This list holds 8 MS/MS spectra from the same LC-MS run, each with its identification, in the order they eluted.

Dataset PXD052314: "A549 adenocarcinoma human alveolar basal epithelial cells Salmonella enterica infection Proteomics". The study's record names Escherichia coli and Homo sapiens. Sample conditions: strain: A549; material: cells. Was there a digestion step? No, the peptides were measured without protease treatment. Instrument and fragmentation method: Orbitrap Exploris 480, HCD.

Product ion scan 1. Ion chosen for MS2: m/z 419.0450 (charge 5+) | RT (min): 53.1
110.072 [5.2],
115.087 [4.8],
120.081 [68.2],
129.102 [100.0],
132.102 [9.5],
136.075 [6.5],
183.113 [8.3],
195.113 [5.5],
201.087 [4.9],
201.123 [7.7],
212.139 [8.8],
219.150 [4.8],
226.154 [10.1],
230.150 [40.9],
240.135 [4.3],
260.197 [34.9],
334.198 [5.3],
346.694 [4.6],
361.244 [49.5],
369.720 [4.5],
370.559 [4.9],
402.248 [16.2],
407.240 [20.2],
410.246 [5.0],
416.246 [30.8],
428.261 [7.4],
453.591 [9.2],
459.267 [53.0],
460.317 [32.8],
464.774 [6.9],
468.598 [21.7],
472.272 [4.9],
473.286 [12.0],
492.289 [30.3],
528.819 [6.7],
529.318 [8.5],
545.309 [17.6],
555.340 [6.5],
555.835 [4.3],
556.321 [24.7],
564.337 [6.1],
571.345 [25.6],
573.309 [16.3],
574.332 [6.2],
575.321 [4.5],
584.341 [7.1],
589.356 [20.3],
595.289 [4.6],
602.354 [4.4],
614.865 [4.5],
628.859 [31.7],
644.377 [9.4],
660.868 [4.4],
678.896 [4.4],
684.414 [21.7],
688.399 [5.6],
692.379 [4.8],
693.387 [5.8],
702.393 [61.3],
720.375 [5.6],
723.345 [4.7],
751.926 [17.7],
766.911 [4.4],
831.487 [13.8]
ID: ARLSQKFPKAEFVEVTKL
Reliability: 0.99
Modifications: none
Elemental formula: C97H159N25O26
Theoretical neutral mass: 2090.1888 Da
Organism: Bos taurus
Peak assignments:
110.072 [5.2] (none),
115.087 [4.8] (none),
120.081 [68.2] (F immonium),
129.102 [100.0] (none),
132.102 [9.5] (y1),
136.075 [6.5] (none),
183.113 [8.3] (int. LS-H2O),
195.113 [5.5] (none),
201.087 [4.9] (int. AE),
201.123 [7.7] (int. LS),
212.139 [8.8] (int. TK-H2O),
219.150 [4.8] (none),
226.154 [10.1] (int. PK),
230.150 [40.9] (int. TK),
240.135 [4.3] (none),
260.197 [34.9] (y2),
334.198 [5.3] (b6-NH3(2+)),
346.694 [4.6] (none),
361.244 [49.5] (y3),
369.720 [4.5] (none),
370.559 [4.9] (none),
402.248 [16.2] (none),
407.240 [20.2] (b7-H2O(2+)),
410.246 [5.0] (none),
416.246 [30.8] (b7(2+)),
428.261 [7.4] (b4),
453.591 [9.2] (none),
459.267 [53.0] (none),
460.317 [32.8] (y4),
464.774 [6.9] (b8(2+)),
468.598 [21.7] (b12(3+)),
472.272 [4.9] (none),
473.286 [12.0] (none),
492.289 [30.3] (none),
528.819 [6.7] (b9(2+)),
529.318 [8.5] (b9(2+)+i),
545.309 [17.6] (none),
555.340 [6.5] (none),
555.835 [4.3] (none),
556.321 [24.7] (b5),
564.337 [6.1] (b10(2+)),
571.345 [25.6] (y5-H2O),
573.309 [16.3] (none),
574.332 [6.2] (none),
575.321 [4.5] (none),
584.341 [7.1] (none),
589.356 [20.3] (y5),
595.289 [4.6] (none),
602.354 [4.4] (none),
614.865 [4.5] (none),
628.859 [31.7] (b11(2+)),
644.377 [9.4] (none),
660.868 [4.4] (none),
678.896 [4.4] (none),
684.414 [21.7] (b6),
688.399 [5.6] (none),
692.379 [4.8] (none),
693.387 [5.8] (b12-H2O(2+)),
702.393 [61.3] (b12(2+)),
720.375 [5.6] (none),
723.345 [4.7] (none),
751.926 [17.7] (b13(2+)),
766.911 [4.4] (none),
831.487 [13.8] (b7)

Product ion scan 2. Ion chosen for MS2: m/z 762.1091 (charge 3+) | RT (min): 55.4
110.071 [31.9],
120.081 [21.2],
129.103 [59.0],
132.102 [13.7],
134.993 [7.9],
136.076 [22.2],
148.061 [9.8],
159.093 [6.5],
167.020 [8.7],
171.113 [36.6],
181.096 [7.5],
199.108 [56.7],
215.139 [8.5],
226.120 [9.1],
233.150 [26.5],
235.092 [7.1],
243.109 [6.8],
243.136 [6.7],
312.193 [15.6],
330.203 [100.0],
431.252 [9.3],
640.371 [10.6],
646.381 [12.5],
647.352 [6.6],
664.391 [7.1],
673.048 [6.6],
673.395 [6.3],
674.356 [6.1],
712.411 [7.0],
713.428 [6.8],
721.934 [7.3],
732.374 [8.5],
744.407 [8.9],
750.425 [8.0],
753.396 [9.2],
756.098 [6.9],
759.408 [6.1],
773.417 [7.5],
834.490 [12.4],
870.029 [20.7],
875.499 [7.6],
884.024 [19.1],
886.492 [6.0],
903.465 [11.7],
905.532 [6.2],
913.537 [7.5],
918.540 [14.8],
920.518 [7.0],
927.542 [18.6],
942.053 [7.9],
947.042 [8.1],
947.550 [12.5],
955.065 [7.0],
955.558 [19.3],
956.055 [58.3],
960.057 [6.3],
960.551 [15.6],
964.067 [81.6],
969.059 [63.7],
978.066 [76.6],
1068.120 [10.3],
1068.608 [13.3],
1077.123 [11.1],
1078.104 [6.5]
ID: QNALIVRYTRKVPQVSTPTL
Reliability: 0.90
Modifications: none
Elemental formula: C102H174N30O29
Theoretical neutral mass: 2283.3063 Da
Organism: Bos taurus
Peak assignments:
110.071 [31.9] (none),
120.081 [21.2] (none),
129.103 [59.0] (none),
132.102 [13.7] (y1),
134.993 [7.9] (none),
136.076 [22.2] (Y immonium),
148.061 [9.8] (none),
159.093 [6.5] (none),
167.020 [8.7] (none),
171.113 [36.6] (int. TP-CO),
181.096 [7.5] (int. TP-H2O),
199.108 [56.7] (int. TP),
215.139 [8.5] (y2-H2O),
226.120 [9.1] (int. PQ),
233.150 [26.5] (y2),
235.092 [7.1] (none),
243.109 [6.8] (b2),
243.136 [6.7] (none),
312.193 [15.6] (y3-H2O),
330.203 [100.0] (y3),
431.252 [9.3] (y4),
640.371 [10.6] (none),
646.381 [12.5] (none),
647.352 [6.6] (none),
664.391 [7.1] (none),
673.048 [6.6] (none),
673.395 [6.3] (none),
674.356 [6.1] (none),
712.411 [7.0] (none),
713.428 [6.8] (b12-NH3(2+)),
721.934 [7.3] (b12(2+)),
732.374 [8.5] (none),
744.407 [8.9] (none),
750.425 [8.0] (none),
753.396 [9.2] (none),
756.098 [6.9] (none),
759.408 [6.1] (none),
773.417 [7.5] (none),
834.490 [12.4] (b14(2+)),
870.029 [20.7] (none),
875.499 [7.6] (none),
884.024 [19.1] (b15(2+)),
886.492 [6.0] (none),
903.465 [11.7] (none),
905.532 [6.2] (none),
913.537 [7.5] (none),
918.540 [14.8] (b16-H2O(2+)),
920.518 [7.0] (none),
927.542 [18.6] (b16(2+)),
942.053 [7.9] (none),
947.042 [8.1] (none),
947.550 [12.5] (none),
955.065 [7.0] (none),
955.558 [19.3] (none),
956.055 [58.3] (none),
960.057 [6.3] (none),
960.551 [15.6] (none),
964.067 [81.6] (none),
969.059 [63.7] (b17-H2O(2+)),
978.066 [76.6] (b17(2+)),
1068.120 [10.3] (none),
1068.608 [13.3] (b19-NH3(2+)),
1077.123 [11.1] (b19(2+)),
1078.104 [6.5] (none)

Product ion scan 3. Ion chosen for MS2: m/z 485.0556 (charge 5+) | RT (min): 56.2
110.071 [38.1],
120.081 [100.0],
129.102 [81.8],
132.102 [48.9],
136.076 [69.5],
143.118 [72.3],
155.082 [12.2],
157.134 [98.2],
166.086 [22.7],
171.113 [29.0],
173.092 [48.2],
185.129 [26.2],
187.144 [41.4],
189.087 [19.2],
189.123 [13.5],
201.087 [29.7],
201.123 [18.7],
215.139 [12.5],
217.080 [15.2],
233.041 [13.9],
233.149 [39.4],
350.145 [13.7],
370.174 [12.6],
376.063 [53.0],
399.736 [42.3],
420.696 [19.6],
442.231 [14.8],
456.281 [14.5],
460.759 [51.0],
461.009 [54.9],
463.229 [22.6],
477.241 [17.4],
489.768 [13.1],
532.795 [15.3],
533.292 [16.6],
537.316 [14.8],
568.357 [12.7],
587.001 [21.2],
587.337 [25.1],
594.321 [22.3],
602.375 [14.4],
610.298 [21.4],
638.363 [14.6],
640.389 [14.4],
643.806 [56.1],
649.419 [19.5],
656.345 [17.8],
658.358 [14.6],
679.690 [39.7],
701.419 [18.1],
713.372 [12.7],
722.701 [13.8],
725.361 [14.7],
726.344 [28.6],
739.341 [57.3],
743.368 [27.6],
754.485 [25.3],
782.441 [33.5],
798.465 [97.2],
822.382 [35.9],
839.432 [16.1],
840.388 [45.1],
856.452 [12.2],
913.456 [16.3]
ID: AIAEAWARLDHKFDLM[+15.9949]YAKR
Reliability: 0.90
Modifications: oxidation on M16
Elemental formula: C110H169N31O29S
Theoretical neutral mass: 2420.2423 Da
Peak assignments:
110.071 [38.1] (H immonium),
120.081 [100.0] (F immonium),
129.102 [81.8] (none),
132.102 [48.9] (none),
136.076 [69.5] (Y immonium),
143.118 [72.3] (none),
155.082 [12.2] (none),
157.134 [98.2] (a2),
166.086 [22.7] (none),
171.113 [29.0] (none),
173.092 [48.2] (none),
185.129 [26.2] (b2),
187.144 [41.4] (none),
189.087 [19.2] (none),
189.123 [13.5] (none),
201.087 [29.7] (none),
201.123 [18.7] (none),
215.139 [12.5] (none),
217.080 [15.2] (none),
233.041 [13.9] (none),
233.149 [39.4] (none),
350.145 [13.7] (none),
370.174 [12.6] (none),
376.063 [53.0] (none),
399.736 [42.3] (none),
420.696 [19.6] (none),
442.231 [14.8] (y10(3+)),
456.281 [14.5] (none),
460.759 [51.0] (none),
461.009 [54.9] (none),
463.229 [22.6] (none),
477.241 [17.4] (none),
489.768 [13.1] (none),
532.795 [15.3] (none),
533.292 [16.6] (none),
537.316 [14.8] (y4),
568.357 [12.7] (none),
587.001 [21.2] (none),
587.337 [25.1] (none),
594.321 [22.3] (y9(2+)),
602.375 [14.4] (none),
610.298 [21.4] (none),
638.363 [14.6] (none),
640.389 [14.4] (none),
643.806 [56.1] (none),
649.419 [19.5] (none),
656.345 [17.8] (none),
658.358 [14.6] (none),
679.690 [39.7] (y16(3+)),
701.419 [18.1] (none),
713.372 [12.7] (b7),
722.701 [13.8] (y17(3+)),
725.361 [14.7] (none),
726.344 [28.6] (none),
739.341 [57.3] (none),
743.368 [27.6] (none),
754.485 [25.3] (none),
782.441 [33.5] (none),
798.465 [97.2] (none),
822.382 [35.9] (none),
839.432 [16.1] (none),
840.388 [45.1] (none),
856.452 [12.2] (none),
913.456 [16.3] (none)

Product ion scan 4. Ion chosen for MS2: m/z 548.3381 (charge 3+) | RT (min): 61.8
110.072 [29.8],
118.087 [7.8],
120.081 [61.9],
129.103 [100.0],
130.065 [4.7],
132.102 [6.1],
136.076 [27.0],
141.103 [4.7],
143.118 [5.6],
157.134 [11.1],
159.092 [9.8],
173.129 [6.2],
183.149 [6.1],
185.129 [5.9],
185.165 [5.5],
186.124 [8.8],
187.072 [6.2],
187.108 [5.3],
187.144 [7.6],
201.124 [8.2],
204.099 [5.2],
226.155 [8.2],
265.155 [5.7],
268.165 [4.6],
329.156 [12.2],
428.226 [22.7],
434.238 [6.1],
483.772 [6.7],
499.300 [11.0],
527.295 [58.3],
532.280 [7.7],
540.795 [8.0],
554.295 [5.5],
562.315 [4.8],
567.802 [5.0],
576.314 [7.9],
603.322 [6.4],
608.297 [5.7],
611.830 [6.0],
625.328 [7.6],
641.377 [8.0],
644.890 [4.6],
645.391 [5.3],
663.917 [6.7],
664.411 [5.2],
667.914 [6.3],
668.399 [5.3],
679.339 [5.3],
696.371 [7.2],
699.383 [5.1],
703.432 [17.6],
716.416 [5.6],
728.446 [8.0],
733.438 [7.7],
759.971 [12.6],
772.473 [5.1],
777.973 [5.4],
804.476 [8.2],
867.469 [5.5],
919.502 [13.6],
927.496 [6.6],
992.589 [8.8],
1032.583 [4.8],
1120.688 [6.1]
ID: VKGKVVIDAFRLINA
Reliability: 0.99
Modifications: none
Elemental formula: C76H131N21O19
Theoretical neutral mass: 1641.9930 Da
Organism: Homo sapiens
Peak assignments:
110.072 [29.8] (none),
118.087 [7.8] (none),
120.081 [61.9] (F immonium),
129.103 [100.0] (none),
130.065 [4.7] (none),
132.102 [6.1] (none),
136.076 [27.0] (none),
141.103 [4.7] (none),
143.118 [5.6] (none),
157.134 [11.1] (none),
159.092 [9.8] (none),
173.129 [6.2] (none),
183.149 [6.1] (none),
185.129 [5.9] (none),
185.165 [5.5] (none),
186.124 [8.8] (none),
187.072 [6.2] (y2-NH3),
187.108 [5.3] (none),
187.144 [7.6] (none),
201.124 [8.2] (none),
204.099 [5.2] (y2),
226.155 [8.2] (none),
265.155 [5.7] (none),
268.165 [4.6] (b3-NH3),
329.156 [12.2] (none),
428.226 [22.7] (none),
434.238 [6.1] (none),
483.772 [6.7] (none),
499.300 [11.0] (none),
527.295 [58.3] (none),
532.280 [7.7] (none),
540.795 [8.0] (none),
554.295 [5.5] (none),
562.315 [4.8] (none),
567.802 [5.0] (none),
576.314 [7.9] (none),
603.322 [6.4] (none),
608.297 [5.7] (none),
611.830 [6.0] (none),
625.328 [7.6] (none),
641.377 [8.0] (none),
644.890 [4.6] (none),
645.391 [5.3] (none),
663.917 [6.7] (b12(2+)),
664.411 [5.2] (none),
667.914 [6.3] (none),
668.399 [5.3] (none),
679.339 [5.3] (none),
696.371 [7.2] (none),
699.383 [5.1] (none),
703.432 [17.6] (none),
716.416 [5.6] (y6-NH3),
728.446 [8.0] (none),
733.438 [7.7] (y6),
759.971 [12.6] (none),
772.473 [5.1] (y14(2+)),
777.973 [5.4] (none),
804.476 [8.2] (y7),
867.469 [5.5] (none),
919.502 [13.6] (y8),
927.496 [6.6] (none),
992.589 [8.8] (none),
1032.583 [4.8] (y9),
1120.688 [6.1] (none)

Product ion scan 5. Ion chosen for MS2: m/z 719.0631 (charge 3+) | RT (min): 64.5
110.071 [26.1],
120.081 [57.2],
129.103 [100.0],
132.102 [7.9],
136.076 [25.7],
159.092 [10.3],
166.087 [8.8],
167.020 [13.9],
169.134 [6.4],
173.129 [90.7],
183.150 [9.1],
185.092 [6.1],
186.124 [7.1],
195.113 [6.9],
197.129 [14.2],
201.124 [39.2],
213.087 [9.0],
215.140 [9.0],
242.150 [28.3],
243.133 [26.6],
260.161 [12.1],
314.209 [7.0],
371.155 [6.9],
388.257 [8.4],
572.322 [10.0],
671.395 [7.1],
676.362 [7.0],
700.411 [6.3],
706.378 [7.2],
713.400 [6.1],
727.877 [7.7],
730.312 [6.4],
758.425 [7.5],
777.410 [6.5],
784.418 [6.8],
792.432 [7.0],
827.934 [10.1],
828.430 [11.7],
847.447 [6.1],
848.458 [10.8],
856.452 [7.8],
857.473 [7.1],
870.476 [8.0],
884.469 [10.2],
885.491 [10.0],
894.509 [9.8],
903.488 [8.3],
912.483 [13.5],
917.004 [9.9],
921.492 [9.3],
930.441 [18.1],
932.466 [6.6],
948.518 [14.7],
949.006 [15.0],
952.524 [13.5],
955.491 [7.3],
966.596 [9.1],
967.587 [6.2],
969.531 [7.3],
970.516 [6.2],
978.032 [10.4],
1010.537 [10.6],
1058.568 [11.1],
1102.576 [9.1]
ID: SILEEDKDWRPAITIKQI
Reliability: 0.90
Modifications: none
Elemental formula: C97H159N25O30
Theoretical neutral mass: 2154.1685 Da
Organism: Homo sapiens
Peak assignments:
110.071 [26.1] (none),
120.081 [57.2] (none),
129.103 [100.0] (none),
132.102 [7.9] (y1),
136.076 [25.7] (none),
159.092 [10.3] (W immonium),
166.087 [8.8] (none),
167.020 [13.9] (none),
169.134 [6.4] (none),
173.129 [90.7] (a2),
183.150 [9.1] (none),
185.092 [6.1] (none),
186.124 [7.1] (none),
195.113 [6.9] (none),
197.129 [14.2] (none),
201.124 [39.2] (b2),
213.087 [9.0] (none),
215.140 [9.0] (none),
242.150 [28.3] (y2-H2O),
243.133 [26.6] (y2-NH3),
260.161 [12.1] (y2),
314.209 [7.0] (b3),
371.155 [6.9] (none),
388.257 [8.4] (y3),
572.322 [10.0] (none),
671.395 [7.1] (none),
676.362 [7.0] (none),
700.411 [6.3] (none),
706.378 [7.2] (none),
713.400 [6.1] (none),
727.877 [7.7] (none),
730.312 [6.4] (none),
758.425 [7.5] (none),
777.410 [6.5] (b13(2+)),
784.418 [6.8] (none),
792.432 [7.0] (none),
827.934 [10.1] (b14(2+)),
828.430 [11.7] (b14(2+)+i),
847.447 [6.1] (none),
848.458 [10.8] (y14-NH3(2+)),
856.452 [7.8] (none),
857.473 [7.1] (none),
870.476 [8.0] (none),
884.469 [10.2] (b15(2+)),
885.491 [10.0] (none),
894.509 [9.8] (none),
903.488 [8.3] (none),
912.483 [13.5] (y15-H2O(2+)),
917.004 [9.9] (none),
921.492 [9.3] (y15(2+)),
930.441 [18.1] (b8),
932.466 [6.6] (none),
948.518 [14.7] (b16(2+)),
949.006 [15.0] (none),
952.524 [13.5] (none),
955.491 [7.3] (none),
966.596 [9.1] (none),
967.587 [6.2] (none),
969.531 [7.3] (y16-NH3(2+)),
970.516 [6.2] (none),
978.032 [10.4] (y16(2+)),
1010.537 [10.6] (none),
1058.568 [11.1] (none),
1102.576 [9.1] (none)

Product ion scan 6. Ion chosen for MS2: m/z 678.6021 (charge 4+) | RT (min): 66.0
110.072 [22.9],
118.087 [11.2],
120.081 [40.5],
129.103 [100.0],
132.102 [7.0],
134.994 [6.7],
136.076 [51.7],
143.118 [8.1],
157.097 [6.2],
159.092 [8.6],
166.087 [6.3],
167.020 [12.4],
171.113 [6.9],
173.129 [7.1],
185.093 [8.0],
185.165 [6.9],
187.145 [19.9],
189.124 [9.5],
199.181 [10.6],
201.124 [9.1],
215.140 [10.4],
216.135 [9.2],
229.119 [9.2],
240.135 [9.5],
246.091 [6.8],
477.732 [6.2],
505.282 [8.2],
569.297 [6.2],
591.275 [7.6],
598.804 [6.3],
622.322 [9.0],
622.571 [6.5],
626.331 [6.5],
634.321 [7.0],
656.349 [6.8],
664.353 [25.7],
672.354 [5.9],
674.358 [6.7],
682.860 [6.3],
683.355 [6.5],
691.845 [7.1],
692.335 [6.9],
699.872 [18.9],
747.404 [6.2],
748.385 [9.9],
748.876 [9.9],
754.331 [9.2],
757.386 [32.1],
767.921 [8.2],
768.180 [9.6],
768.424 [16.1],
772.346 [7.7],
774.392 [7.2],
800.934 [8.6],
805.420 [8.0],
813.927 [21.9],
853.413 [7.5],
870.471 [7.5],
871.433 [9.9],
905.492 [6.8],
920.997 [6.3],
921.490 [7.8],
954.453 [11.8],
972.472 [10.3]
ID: ETSKYYVTIIDAPGHRDFIKNMI
Reliability: 0.90
Modifications: none
Elemental formula: C123H191N31O36S
Theoretical neutral mass: 2710.3789 Da
Peak assignments:
110.072 [22.9] (H immonium),
118.087 [11.2] (none),
120.081 [40.5] (F immonium),
129.103 [100.0] (none),
132.102 [7.0] (y1),
134.994 [6.7] (none),
136.076 [51.7] (Y immonium),
143.118 [8.1] (none),
157.097 [6.2] (none),
159.092 [8.6] (none),
166.087 [6.3] (none),
167.020 [12.4] (none),
171.113 [6.9] (none),
173.129 [7.1] (int. VT-CO),
185.093 [8.0] (none),
185.165 [6.9] (none),
187.145 [19.9] (int. TI-CO),
189.124 [9.5] (none),
199.181 [10.6] (none),
201.124 [9.1] (int. VT),
215.140 [10.4] (int. TI),
216.135 [9.2] (int. SK),
229.119 [9.2] (int. ID),
240.135 [9.5] (none),
246.091 [6.8] (int. NM),
477.732 [6.2] (b8-H2O(2+)),
505.282 [8.2] (y4),
569.297 [6.2] (none),
591.275 [7.6] (b5-H2O),
598.804 [6.3] (none),
622.322 [9.0] (none),
622.571 [6.5] (none),
626.331 [6.5] (none),
634.321 [7.0] (none),
656.349 [6.8] (none),
664.353 [25.7] (y11(2+)),
672.354 [5.9] (none),
674.358 [6.7] (none),
682.860 [6.3] (none),
683.355 [6.5] (none),
691.845 [7.1] (none),
692.335 [6.9] (none),
699.872 [18.9] (y12(2+)),
747.404 [6.2] (none),
748.385 [9.9] (y13-H2O(2+)),
748.876 [9.9] (y13-NH3(2+)),
754.331 [9.2] (none),
757.386 [32.1] (y13(2+)),
767.921 [8.2] (none),
768.180 [9.6] (none),
768.424 [16.1] (none),
772.346 [7.7] (none),
774.392 [7.2] (none),
800.934 [8.6] (none),
805.420 [8.0] (y14-NH3(2+)),
813.927 [21.9] (y14(2+)),
853.413 [7.5] (b7-H2O),
870.471 [7.5] (y15(2+)),
871.433 [9.9] (none),
905.492 [6.8] (none),
920.997 [6.3] (y16(2+)),
921.490 [7.8] (y16(2+)+i),
954.453 [11.8] (b8-H2O),
972.472 [10.3] (b8)

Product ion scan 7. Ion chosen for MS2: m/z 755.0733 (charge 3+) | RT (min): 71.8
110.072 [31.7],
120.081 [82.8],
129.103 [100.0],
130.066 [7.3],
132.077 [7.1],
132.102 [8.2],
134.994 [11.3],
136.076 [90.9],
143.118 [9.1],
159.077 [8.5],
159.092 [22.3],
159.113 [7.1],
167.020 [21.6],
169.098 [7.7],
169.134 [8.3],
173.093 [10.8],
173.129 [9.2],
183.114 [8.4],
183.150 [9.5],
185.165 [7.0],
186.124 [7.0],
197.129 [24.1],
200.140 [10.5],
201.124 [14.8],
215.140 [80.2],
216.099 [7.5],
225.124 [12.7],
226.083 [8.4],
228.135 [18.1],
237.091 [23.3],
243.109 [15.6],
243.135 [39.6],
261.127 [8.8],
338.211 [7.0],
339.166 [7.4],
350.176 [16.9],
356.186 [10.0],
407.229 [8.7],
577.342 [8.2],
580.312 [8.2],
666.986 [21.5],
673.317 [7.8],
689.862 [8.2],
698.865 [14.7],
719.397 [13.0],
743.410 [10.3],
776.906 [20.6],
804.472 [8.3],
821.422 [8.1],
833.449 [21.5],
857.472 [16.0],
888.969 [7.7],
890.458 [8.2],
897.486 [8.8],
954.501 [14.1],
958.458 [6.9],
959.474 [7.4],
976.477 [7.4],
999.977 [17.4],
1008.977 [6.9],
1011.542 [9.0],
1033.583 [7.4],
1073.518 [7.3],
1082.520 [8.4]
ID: ELLNQLDGFEATKNIKVIM[+15.9949]A
Reliability: 0.99
Modifications: oxidation on M19
Elemental formula: C100H167N25O32S
Theoretical neutral mass: 2262.1930 Da
Organism: Homo sapiens
Peak assignments:
110.072 [31.7] (none),
120.081 [82.8] (F immonium),
129.103 [100.0] (none),
130.066 [7.3] (none),
132.077 [7.1] (none),
132.102 [8.2] (none),
134.994 [11.3] (none),
136.076 [90.9] (none),
143.118 [9.1] (none),
159.077 [8.5] (none),
159.092 [22.3] (none),
159.113 [7.1] (none),
167.020 [21.6] (none),
169.098 [7.7] (none),
169.134 [8.3] (none),
173.093 [10.8] (y2-CH4SO),
173.129 [9.2] (none),
183.114 [8.4] (none),
183.150 [9.5] (none),
185.165 [7.0] (none),
186.124 [7.0] (none),
197.129 [24.1] (none),
200.140 [10.5] (none),
201.124 [14.8] (none),
215.140 [80.2] (a2),
216.099 [7.5] (none),
225.124 [12.7] (b2-H2O),
226.083 [8.4] (none),
228.135 [18.1] (none),
237.091 [23.3] (y2),
243.109 [15.6] (none),
243.135 [39.6] (b2),
261.127 [8.8] (none),
338.211 [7.0] (b3-H2O),
339.166 [7.4] (none),
350.176 [16.9] (y3),
356.186 [10.0] (none),
407.229 [8.7] (none),
577.342 [8.2] (y5),
580.312 [8.2] (b5-H2O),
666.986 [21.5] (none),
673.317 [7.8] (none),
689.862 [8.2] (none),
698.865 [14.7] (none),
719.397 [13.0] (y13(2+)),
743.410 [10.3] (none),
776.906 [20.6] (y14(2+)),
804.472 [8.3] (y7),
821.422 [8.1] (none),
833.449 [21.5] (y15(2+)),
857.472 [16.0] (none),
888.969 [7.7] (y16-NH3(2+)),
890.458 [8.2] (none),
897.486 [8.8] (y16(2+)),
954.501 [14.1] (y17(2+)),
958.458 [6.9] (none),
959.474 [7.4] (none),
976.477 [7.4] (none),
999.977 [17.4] (none),
1008.977 [6.9] (none),
1011.542 [9.0] (none),
1033.583 [7.4] (none),
1073.518 [7.3] (none),
1082.520 [8.4] (none)

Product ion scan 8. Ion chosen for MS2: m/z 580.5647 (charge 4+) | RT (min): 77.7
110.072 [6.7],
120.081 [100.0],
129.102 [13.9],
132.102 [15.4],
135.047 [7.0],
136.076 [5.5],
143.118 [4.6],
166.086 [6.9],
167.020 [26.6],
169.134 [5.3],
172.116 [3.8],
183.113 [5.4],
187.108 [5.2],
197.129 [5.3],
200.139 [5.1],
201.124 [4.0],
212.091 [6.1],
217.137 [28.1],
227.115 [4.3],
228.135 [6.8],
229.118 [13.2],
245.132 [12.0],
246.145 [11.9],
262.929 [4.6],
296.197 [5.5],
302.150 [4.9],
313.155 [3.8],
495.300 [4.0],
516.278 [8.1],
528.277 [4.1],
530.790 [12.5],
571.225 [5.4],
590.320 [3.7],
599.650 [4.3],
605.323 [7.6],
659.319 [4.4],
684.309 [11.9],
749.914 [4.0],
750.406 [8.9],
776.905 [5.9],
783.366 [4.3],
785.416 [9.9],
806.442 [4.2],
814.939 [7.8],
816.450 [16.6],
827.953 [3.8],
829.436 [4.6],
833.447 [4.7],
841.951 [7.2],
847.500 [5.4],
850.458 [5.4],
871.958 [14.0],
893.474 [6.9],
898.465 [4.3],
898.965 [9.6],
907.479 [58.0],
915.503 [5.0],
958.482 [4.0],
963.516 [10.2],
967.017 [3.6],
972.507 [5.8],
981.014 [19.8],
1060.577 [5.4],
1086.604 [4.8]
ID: MLESIRKEVKGDLENAFLNL
Reliability: 0.90
Modifications: none
Elemental formula: C102H171N27O32S
Theoretical neutral mass: 2318.2304 Da
Peak assignments:
110.072 [6.7] (none),
120.081 [100.0] (F immonium),
129.102 [13.9] (none),
132.102 [15.4] (y1),
135.047 [7.0] (none),
136.076 [5.5] (none),
143.118 [4.6] (none),
166.086 [6.9] (none),
167.020 [26.6] (none),
169.134 [5.3] (none),
172.116 [3.8] (none),
183.113 [5.4] (int. SI-H2O),
187.108 [5.2] (none),
197.129 [5.3] (none),
200.139 [5.1] (none),
201.124 [4.0] (int. SI),
212.091 [6.1] (none),
217.137 [28.1] (a2),
227.115 [4.3] (none),
228.135 [6.8] (y2-H2O),
229.118 [13.2] (y2-NH3),
245.132 [12.0] (b2),
246.145 [11.9] (y2),
262.929 [4.6] (none),
296.197 [5.5] (none),
302.150 [4.9] (none),
313.155 [3.8] (none),
495.300 [4.0] (none),
516.278 [8.1] (none),
528.277 [4.1] (none),
530.790 [12.5] (none),
571.225 [5.4] (none),
590.320 [3.7] (none),
599.650 [4.3] (none),
605.323 [7.6] (b16(3+)),
659.319 [4.4] (none),
684.309 [11.9] (none),
749.914 [4.0] (none),
750.406 [8.9] (none),
776.905 [5.9] (none),
783.366 [4.3] (none),
785.416 [9.9] (none),
806.442 [4.2] (none),
814.939 [7.8] (b14(2+)),
816.450 [16.6] (none),
827.953 [3.8] (none),
829.436 [4.6] (none),
833.447 [4.7] (none),
841.951 [7.2] (none),
847.500 [5.4] (none),
850.458 [5.4] (none),
871.958 [14.0] (b15(2+)),
893.474 [6.9] (none),
898.465 [4.3] (none),
898.965 [9.6] (b16-NH3(2+)),
907.479 [58.0] (b16(2+)),
915.503 [5.0] (y8-H2O),
958.482 [4.0] (none),
963.516 [10.2] (none),
967.017 [3.6] (none),
972.507 [5.8] (b17-NH3(2+)),
981.014 [19.8] (b17(2+)),
1060.577 [5.4] (none),
1086.604 [4.8] (b9)